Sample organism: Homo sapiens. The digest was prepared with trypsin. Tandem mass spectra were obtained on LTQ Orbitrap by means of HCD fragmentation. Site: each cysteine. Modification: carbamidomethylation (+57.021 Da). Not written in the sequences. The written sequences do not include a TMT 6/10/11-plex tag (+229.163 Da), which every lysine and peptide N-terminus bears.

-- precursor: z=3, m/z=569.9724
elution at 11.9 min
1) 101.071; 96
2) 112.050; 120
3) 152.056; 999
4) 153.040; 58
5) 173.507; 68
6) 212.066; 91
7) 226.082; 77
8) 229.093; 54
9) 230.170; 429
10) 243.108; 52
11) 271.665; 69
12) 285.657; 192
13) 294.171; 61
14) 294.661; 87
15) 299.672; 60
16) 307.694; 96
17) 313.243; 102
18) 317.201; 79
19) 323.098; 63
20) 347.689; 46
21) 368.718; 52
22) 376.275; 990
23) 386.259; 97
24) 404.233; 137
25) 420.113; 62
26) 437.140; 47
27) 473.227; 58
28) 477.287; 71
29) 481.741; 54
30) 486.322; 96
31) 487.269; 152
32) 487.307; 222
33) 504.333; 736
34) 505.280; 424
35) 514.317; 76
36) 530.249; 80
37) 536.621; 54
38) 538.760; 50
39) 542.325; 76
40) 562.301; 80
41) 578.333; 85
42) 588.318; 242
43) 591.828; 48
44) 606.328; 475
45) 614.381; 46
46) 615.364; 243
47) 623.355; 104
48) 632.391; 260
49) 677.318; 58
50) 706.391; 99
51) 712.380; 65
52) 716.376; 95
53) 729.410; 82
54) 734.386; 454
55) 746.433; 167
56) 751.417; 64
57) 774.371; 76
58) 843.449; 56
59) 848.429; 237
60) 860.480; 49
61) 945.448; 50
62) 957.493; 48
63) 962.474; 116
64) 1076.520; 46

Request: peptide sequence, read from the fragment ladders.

The precursor, m/z 569.9724 with charge state 3+, has neutral mass 1706.895 Da.

y series (read from the C-terminus; start 19.018, water plus a proton):
y1 376.275: +357.257 = K(+229.16)
y2 504.333: +128.058 = Q
y3 632.391: +128.058 = Q
y4 746.433: +114.042 = N
y5 860.480: +114.047 = N
Step from the last y ion to MH+: 847.42 = a gap of unknown composition

b series | from N-terminus | start H+ (1.007):
b1 317.201: +316.194 = S with the terminal +229.16
b2 404.233: +87.032 = S
b3 505.280: +101.047 = T
b4 606.328: +101.048 = T
b5 734.386: +128.058 = Q
b6 848.429: +114.043 = N
b7 962.474: +114.045 = N
b8 1076.520: +114.046 = N
The whole peptide (MH+ - H2O) lies 613.37 above the last b ion, matching a gap of unknown composition

Calculated mass 1706.895 Da; matched peptide SSTTQNNNQQK.

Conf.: 99%
Matched peaks: {"376.275": "y1", "504.333": "y2", "606.328": "b4", "734.386": "b5", "230.170": "cleaved tag", "505.280": "b3", "632.391": "y3", "615.364": "y3-NH3", "588.318": "b4-H2O", "848.429": "b6", "487.307": "y2-NH3", "746.433": "y4", "487.269": "b3-H2O", "404.233": "b2", "962.474": "b7", "706.391": "a5", "486.322": "y2-H2O", "101.071": "imm(Q)", "716.376": "b5-H2O", "578.333": "a4", "729.410": "y4-NH3", "317.201": "b1", "477.287": "a3", "843.449": "y5-NH3", "229.093": "int(NN)", "243.108": "int(QN)", "945.448": "b7-NH3", "860.480": "y5", "957.493": "y6-NH3", "1076.520": "b8", "614.381": "y3-H2O"}